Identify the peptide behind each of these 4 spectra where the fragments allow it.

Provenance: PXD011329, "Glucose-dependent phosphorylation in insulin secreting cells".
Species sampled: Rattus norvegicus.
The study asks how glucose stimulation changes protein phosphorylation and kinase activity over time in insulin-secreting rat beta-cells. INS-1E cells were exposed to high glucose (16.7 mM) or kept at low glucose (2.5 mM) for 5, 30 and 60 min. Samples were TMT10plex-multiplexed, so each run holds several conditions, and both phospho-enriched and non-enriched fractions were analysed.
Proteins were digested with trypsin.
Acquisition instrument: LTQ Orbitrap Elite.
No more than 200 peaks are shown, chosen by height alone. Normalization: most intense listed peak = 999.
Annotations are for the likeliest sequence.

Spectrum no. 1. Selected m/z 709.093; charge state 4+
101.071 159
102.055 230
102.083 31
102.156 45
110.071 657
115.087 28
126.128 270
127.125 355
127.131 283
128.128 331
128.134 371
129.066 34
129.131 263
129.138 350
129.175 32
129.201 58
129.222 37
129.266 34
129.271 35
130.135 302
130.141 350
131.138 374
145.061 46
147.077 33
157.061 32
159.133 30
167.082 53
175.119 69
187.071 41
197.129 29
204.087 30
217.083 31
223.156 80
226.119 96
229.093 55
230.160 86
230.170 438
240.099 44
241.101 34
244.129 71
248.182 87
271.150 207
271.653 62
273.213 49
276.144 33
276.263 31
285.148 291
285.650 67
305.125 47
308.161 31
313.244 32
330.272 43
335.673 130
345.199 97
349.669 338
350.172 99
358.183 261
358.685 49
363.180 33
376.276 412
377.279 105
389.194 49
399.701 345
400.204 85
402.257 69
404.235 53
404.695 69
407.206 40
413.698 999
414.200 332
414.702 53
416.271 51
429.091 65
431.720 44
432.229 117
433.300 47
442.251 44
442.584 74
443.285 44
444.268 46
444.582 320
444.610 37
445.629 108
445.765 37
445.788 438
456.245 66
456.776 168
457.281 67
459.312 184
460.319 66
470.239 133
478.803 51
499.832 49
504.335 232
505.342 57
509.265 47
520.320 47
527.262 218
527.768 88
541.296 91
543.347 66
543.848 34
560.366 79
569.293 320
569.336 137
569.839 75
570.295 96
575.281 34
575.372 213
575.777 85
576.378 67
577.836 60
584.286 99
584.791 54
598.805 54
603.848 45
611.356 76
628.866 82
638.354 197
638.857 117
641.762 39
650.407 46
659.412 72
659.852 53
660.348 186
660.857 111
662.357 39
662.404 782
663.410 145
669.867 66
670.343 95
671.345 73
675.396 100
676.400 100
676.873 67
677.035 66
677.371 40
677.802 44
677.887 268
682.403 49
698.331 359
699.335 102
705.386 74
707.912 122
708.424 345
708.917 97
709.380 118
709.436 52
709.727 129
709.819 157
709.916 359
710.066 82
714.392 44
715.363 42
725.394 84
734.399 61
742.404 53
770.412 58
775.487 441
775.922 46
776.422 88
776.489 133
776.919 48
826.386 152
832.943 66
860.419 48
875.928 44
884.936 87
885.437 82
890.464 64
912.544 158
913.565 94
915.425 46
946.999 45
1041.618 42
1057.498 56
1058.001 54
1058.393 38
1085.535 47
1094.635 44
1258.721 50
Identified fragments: y1 (376.276) | y2 (504.335) | y3 (575.372) | y4 (662.404) | y5 (775.487) | y6 (912.544) | y6++ (456.776) | y8++ (569.336) | b1 (345.199) | b2 (432.229) | b3 (569.293) | b3++ (285.148) | b4 (698.331) | b4++ (349.669) | b5 (826.386) | b5++ (413.698) | b6++ (470.239) | b7++ (527.262) | b8++ (584.286) | y9-H3PO4++ (603.848) | b3-H2O++ (276.144) | b5-H2O++ (404.695) | b8-H2O++ (575.281) | a2 (404.235) | a3 (541.296) | int PQ (226.119) | int NN (229.093) | int PQH (363.180) | immonium Q (101.071) | immonium E (102.055) | immonium H (110.071) | whole tag (230.170) | tag reporter (126.128) | tag reporter (127.125) | tag reporter (127.131) | tag reporter (128.128) | tag reporter (128.134) | tag reporter (129.131) | tag reporter (129.138) | tag reporter (130.135) | tag reporter (130.141) | tag reporter (131.138) | b3++ iso1 (285.650) | b4++ iso1 (350.172) | y1 iso1 (377.279) | b5++ iso1 (414.200) | b5++ iso2 (414.702) | y6++ iso1 (457.281) | y2 iso1 (505.342) | b7++ iso1 (527.768) | y8++ iso1 (569.839) | b3 iso1 (570.295) | y3 iso1 (576.378) | b8++ iso1 (584.791) | y4 iso1 (663.410) | b4 iso1 (699.335) | y5 iso1 (776.489)
What it could be:
1. [TMT6plex]-DSHEQLNNTSSSS[Phospho]PQHLSAQK[TMT6plex] [likely]
2. [TMT6plex]-DSHEQLNNTSS[Phospho]SSPQHLSAQK[TMT6plex] [long shot]
3. [TMT6plex]-DSHEQLNNTSSS[Phospho]SPQHLSAQK[TMT6plex] [long shot]
4. [TMT6plex]-DSHEQLNNTS[Phospho]SSSPQHLSAQK[TMT6plex] [long shot]
Neutral mass: 2832.343 Da

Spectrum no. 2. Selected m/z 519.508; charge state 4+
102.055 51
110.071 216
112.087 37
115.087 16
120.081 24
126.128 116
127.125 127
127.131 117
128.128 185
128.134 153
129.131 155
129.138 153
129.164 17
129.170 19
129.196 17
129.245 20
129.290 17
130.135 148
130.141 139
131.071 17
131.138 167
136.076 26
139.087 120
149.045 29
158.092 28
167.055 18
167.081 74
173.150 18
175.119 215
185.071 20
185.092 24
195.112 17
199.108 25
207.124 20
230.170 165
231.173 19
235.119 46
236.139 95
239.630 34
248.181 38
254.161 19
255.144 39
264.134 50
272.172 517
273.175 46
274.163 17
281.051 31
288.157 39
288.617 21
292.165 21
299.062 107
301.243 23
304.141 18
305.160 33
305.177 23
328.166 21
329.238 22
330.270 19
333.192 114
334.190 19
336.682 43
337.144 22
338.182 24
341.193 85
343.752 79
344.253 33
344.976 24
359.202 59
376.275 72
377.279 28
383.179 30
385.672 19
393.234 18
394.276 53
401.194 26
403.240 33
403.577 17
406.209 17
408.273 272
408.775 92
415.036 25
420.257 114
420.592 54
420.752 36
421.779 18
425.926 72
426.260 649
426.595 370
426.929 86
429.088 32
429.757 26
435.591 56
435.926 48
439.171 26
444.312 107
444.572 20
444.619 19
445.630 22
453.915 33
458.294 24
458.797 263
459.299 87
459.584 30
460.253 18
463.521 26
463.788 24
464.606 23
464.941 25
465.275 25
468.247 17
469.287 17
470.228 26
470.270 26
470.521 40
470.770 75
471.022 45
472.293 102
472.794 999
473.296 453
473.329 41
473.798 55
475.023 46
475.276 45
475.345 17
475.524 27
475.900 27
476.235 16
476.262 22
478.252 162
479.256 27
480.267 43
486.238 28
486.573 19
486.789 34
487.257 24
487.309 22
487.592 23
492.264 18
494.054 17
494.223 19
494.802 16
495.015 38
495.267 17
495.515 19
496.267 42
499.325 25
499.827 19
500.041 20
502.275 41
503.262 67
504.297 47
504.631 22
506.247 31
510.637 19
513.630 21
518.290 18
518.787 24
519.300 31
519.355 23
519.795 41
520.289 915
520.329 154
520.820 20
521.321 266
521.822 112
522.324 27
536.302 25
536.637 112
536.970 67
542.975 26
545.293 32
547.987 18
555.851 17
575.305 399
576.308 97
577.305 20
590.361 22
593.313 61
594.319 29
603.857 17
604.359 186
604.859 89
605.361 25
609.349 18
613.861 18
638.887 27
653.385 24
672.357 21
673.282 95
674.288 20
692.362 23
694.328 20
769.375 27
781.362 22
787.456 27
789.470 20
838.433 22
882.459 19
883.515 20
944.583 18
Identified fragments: y1 (175.119) | y2 (272.172) | y3 (439.171) | y4++ (288.617) | y5 (673.282) | y5++ (337.144) | y6++ (385.672) | b1 (329.238) | b2++ (343.752) | b3++ (408.273) | b4 (944.583) | b4++ (472.794) | b5++ (521.321) | y1-NH3 (158.092) | y2-H2O (254.161) | y2-NH3 (255.144) | y3-H3PO4 (341.193) | y4-H3PO4 (478.252) | y4-H3PO4++ (239.630) | y5-H3PO4 (575.305) | y5-H3PO4++ (288.157) | y6-H3PO4 (672.357) | y6-H3PO4++ (336.682) | b4-H2O++ (463.788) | b7-H3PO4++ (604.359) | a1 (301.243) | p-H3PO4++++ (495.015) | int PP (195.112) | int PH-CO (207.124) | int PH (235.119) | int K[TMT6plex]E (487.309) | immonium E (102.055) | immonium H (110.071) | immonium R-NH3 (112.087) | whole tag (230.170) | tag reporter (126.128) | tag reporter (127.125) | tag reporter (127.131) | tag reporter (128.128) | tag reporter (128.134) | tag reporter (129.131) | tag reporter (129.138) | tag reporter (130.135) | tag reporter (130.141) | tag reporter (131.138) | whole tag iso1 (231.173) | y2 iso1 (273.175) | b2++ iso1 (344.253) | b3++ iso1 (408.775) | b4++ iso1 (473.296) | b4++ iso2 (473.798) | y4-H3PO4 iso1 (479.256) | p-H3PO4++++ iso1 (495.267) | p-H3PO4++++ iso2 (495.515) | b5++ iso1 (521.822) | b5++ iso2 (522.324) | y5-H3PO4 iso1 (576.308) | b7-H3PO4++ iso1 (604.859) | b7-H3PO4++ iso2 (605.361) | y5 iso1 (674.288)
What it could be:
1. [TMT6plex]-VK[TMT6plex]EEPPS[Phospho]PPHS[Phospho]PR [near certain]
Formula: C80[13C]8H143N21[15N]2O30P2
Bonds covered: 11 of 12
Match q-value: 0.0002
Neutral mass: 2074.003 Da

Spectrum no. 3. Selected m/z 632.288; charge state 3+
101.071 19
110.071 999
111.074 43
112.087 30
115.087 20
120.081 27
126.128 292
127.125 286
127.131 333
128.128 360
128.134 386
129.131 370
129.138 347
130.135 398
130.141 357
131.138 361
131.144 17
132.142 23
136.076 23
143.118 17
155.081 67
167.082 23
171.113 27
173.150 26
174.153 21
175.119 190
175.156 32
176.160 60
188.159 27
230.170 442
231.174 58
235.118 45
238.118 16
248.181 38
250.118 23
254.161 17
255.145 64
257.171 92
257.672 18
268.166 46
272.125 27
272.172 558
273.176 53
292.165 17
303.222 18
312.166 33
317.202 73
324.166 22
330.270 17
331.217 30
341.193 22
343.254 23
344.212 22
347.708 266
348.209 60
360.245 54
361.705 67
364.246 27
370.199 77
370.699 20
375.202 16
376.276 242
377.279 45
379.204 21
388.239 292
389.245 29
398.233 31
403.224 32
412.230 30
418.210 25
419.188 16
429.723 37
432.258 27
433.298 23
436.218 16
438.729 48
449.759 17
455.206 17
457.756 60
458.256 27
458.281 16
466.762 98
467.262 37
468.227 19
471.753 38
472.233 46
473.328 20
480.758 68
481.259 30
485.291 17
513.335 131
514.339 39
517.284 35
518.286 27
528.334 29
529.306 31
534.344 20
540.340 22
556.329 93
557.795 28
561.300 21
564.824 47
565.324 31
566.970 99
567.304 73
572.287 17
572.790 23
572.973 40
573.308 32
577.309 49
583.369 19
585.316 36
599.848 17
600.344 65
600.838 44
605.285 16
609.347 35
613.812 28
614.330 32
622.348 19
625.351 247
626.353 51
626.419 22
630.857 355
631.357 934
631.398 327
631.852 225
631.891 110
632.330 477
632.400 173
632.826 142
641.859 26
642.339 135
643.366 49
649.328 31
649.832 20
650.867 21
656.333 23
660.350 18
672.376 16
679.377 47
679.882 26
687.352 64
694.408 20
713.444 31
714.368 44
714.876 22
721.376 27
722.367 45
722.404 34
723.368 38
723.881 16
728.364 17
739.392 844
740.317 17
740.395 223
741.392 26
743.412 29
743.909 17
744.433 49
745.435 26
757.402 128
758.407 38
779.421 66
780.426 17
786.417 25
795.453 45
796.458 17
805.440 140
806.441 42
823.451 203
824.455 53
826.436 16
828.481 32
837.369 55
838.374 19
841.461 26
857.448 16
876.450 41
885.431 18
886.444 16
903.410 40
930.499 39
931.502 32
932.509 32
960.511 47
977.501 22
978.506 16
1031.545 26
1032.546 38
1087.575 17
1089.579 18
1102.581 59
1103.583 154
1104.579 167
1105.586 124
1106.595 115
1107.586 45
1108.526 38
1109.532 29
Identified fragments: y1 (175.119) | y2 (272.172) | y6 (740.317) | y7 (837.369) | y7++ (419.188) | b1 (317.202) | b2 (388.239) | b3 (485.291) | b4 (556.329) | y2-H2O (254.161) | y2-NH3 (255.145) | y3-H3PO4 (341.193) | y4-H3PO4 (472.233) | y5-H3PO4 (585.316) | y6-H3PO4 (642.339) | y7-H3PO4 (739.392) | y7-H3PO4++ (370.199) | y8-H3PO4 (876.450) | y8-H3PO4++ (438.729) | y9-H3PO4 (977.501) | b5-H3PO4 (625.351) | b6-H3PO4 (722.404) | b7-H3PO4 (823.451) | b7-H2O (903.410) | b8-H3PO4 (960.511) | b8-H3PO4++ (480.758) | b10-H3PO4++ (557.795) | a2 (360.245) | a4 (528.334) | int GL-CO (143.118) | int PG (155.081) | int GL (171.113) | int HP (235.118) | int PGL (268.166) | immonium H (110.071) | immonium R-NH3 (112.087) | whole tag (230.170) | tag reporter (126.128) | tag reporter (127.125) | tag reporter (127.131) | tag reporter (128.128) | tag reporter (128.134) | tag reporter (129.131) | tag reporter (129.138) | tag reporter (130.135) | tag reporter (130.141) | tag reporter (131.138) | tag reporter (131.144) | immonium H iso1 (111.074) | tag reporter iso1 (132.142) | whole tag iso1 (231.174) | y2 iso1 (273.176) | y7-H3PO4++ iso1 (370.699) | b2 iso1 (389.245) | b8-H3PO4++ iso1 (481.259) | b5-H3PO4 iso1 (626.353) | y7-H3PO4 iso1 (740.395) | y7-H3PO4 iso2 (741.392) | b7-H3PO4 iso1 (824.455) | y7 iso1 (838.374) | y9-H3PO4 iso1 (978.506)
What it could be:
1. [TMT6plex]-SAPAS[Phospho]PTHPGLMS[Phospho]PR [very likely]
Formula: C72[13C]4H126N21[15N]O28P2S
Bonds covered: 8 of 14
Neutral mass: 1893.842 Da

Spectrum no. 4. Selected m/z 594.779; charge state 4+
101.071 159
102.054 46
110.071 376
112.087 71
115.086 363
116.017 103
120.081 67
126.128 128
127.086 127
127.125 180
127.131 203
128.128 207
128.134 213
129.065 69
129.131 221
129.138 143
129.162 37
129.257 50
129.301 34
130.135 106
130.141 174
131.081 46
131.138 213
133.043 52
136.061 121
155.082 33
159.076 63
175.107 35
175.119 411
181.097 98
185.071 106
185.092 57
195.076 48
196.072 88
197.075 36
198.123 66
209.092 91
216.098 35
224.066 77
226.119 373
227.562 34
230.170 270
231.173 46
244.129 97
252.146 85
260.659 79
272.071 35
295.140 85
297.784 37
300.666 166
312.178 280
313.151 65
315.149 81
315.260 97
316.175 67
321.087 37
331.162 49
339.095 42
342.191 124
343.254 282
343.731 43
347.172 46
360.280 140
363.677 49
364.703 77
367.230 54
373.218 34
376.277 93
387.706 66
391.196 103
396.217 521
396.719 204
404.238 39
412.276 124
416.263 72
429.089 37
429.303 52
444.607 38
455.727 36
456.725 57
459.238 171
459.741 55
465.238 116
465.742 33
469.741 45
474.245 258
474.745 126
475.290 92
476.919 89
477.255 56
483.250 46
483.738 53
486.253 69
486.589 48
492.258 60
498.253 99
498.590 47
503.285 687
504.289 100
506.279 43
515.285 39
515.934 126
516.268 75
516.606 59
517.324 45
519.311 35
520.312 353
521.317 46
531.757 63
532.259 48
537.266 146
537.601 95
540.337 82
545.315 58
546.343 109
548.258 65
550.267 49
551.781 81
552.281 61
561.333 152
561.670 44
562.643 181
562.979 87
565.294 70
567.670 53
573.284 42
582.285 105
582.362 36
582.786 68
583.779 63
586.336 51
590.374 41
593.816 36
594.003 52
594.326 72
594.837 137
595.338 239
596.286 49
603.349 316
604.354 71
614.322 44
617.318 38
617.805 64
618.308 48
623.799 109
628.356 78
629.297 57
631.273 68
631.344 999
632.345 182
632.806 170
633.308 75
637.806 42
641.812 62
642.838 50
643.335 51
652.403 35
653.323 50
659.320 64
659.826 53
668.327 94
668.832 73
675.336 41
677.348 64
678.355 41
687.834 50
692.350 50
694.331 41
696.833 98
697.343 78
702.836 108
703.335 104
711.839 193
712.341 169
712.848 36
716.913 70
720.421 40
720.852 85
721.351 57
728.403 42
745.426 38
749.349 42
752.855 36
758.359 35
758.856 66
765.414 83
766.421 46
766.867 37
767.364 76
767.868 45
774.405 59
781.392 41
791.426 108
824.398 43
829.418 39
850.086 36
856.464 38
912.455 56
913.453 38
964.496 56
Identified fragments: y1 (175.119) | y2 (312.178) | y6 (791.426) | y6++ (396.217) | y10++ (631.273) | b1 (343.254) | b2 (503.285) | b3 (631.344) | b4 (728.403) | y5-NH3 (677.348) | y6-NH3 (774.405) | y6-NH3++ (387.706) | y8-H3PO4++ (474.245) | y9-H3PO4++ (531.757) | y10-H3PO4++ (582.285) | y11-H3PO4++ (632.806) | y12-H3PO4++ (668.327) | y13-H3PO4++ (711.839) | y15-H3PO4++ (824.398) | b3-NH3 (614.322) | a1 (315.260) | a2 (475.290) | a3 (603.349) | int SA-CO (131.081) | int SA (159.076) | int QP-CO (198.123) | int QS (216.098) | int QP (226.119) | int PQS-H2O (295.140) | int PQS (313.151) | int PPREH (617.318) | immonium Q (101.071) | immonium E (102.054) | immonium H (110.071) | immonium R-NH3 (112.087) | immonium C(cam) (133.043) | whole tag (230.170) | tag reporter (126.128) | tag reporter (127.125) | tag reporter (127.131) | tag reporter (128.128) | tag reporter (128.134) | tag reporter (129.131) | tag reporter (129.138) | tag reporter (130.135) | tag reporter (130.141) | tag reporter (131.138) | whole tag iso1 (231.173) | y6++ iso1 (396.719) | y8-H3PO4++ iso1 (474.745) | b2 iso1 (504.289) | y9-H3PO4++ iso1 (532.259) | y10-H3PO4++ iso1 (582.786) | a3 iso1 (604.354) | b3 iso1 (632.345) | y11-H3PO4++ iso1 (633.308) | y12-H3PO4++ iso1 (668.832) | y5-NH3 iso1 (678.355) | y13-H3PO4++ iso1 (712.341) | y13-H3PO4++ iso2 (712.848)
What it could be:
1. [TMT6plex]-LC[Carbamidomethyl]QPQSATTDSS[Phospho]PPREHR [likely]
2. [TMT6plex]-LC[Carbamidomethyl]QPQSATTDS[Phospho]SPPREHR [long shot]
Neutral mass: 2375.087 Da